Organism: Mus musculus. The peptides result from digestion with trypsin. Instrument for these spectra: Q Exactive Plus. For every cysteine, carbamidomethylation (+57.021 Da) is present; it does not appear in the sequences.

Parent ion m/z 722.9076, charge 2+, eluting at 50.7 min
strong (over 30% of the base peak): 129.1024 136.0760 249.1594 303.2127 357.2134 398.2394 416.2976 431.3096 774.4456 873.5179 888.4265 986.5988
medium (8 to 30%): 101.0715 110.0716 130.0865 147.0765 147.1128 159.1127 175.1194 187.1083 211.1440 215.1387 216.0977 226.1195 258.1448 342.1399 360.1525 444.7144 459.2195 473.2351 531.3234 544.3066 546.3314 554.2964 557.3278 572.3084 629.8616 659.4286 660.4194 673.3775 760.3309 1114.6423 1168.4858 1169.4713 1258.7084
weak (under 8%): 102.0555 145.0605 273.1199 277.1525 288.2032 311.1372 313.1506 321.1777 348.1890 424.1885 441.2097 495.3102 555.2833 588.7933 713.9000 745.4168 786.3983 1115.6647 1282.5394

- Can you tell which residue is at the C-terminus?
  Lysine, written K.

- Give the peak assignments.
  y1 +K (147.11) | y2 +R (303.21) | y3 +K (431.31) | y4 +D (546.33) | y5 +I (659.43) | y6 +D (774.45) | y7 +V (873.52) | y8 +I (986.60) | y9 +Q (1114.64) | y11 +GS (1258.71) | y11^2 (629.86) | y12^2 +S (673.38) | b2 +VS (187.11) | b5 +GSQ (459.22) | b6 +I (572.31) | b8 +VD (786.40) | y1-18 (129.10) | y1-17 (130.09) | b3-18 (226.12) | b4-18 (313.15) | b5-18 (441.21) | b6-18 (554.30) | b6-17 (555.28) | a2 (159.11) | a6 (544.31) | prec-18^2 (713.90) | internal-SG (145.06) | internal-SQ (216.10) | internal-GSQ (273.12) | internal-IDK (357.21) | internal-SGSQ (360.15) | Imm-Q (101.07)

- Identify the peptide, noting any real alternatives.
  {"VSGSQIVDIDKRK": "99%"}

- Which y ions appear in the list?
  y1, y2, y3, y4, y5, y6, y7, y8, y9, y11 and y12.